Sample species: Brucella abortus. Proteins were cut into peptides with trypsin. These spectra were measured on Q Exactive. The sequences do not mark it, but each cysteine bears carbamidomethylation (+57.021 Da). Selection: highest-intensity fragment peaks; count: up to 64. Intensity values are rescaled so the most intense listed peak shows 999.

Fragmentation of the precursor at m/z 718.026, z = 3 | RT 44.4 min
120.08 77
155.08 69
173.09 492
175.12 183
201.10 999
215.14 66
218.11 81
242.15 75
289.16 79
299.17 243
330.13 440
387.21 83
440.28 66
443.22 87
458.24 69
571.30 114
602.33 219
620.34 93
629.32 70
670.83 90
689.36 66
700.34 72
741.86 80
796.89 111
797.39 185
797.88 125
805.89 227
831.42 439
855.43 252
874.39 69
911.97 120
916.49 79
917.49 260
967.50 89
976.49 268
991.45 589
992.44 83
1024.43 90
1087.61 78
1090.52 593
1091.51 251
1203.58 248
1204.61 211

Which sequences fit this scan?
AEELVQAAHIVCPYSHATR - firm

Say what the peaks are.
175.12: y1, 571.30: y5, 831.42: y7, 991.45: y8, 1090.52: y9, 1203.58: y10, 670.83: y11^2, 741.86: y13^2, 805.89: y14^2, 855.43: y15^2, 911.97: y16^2, 976.49: y17^2, 330.13: b3, 443.22: b4, 796.89: y14-18^2, 797.39: y14-17^2, 967.50: y17-18^2, 173.09: a2, 299.17: internal-VQA

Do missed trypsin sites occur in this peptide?
There are none.

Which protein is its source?
Ohr, organic hydroperoxide resistance protein (ohr, Q579A6), residues 112 to 130.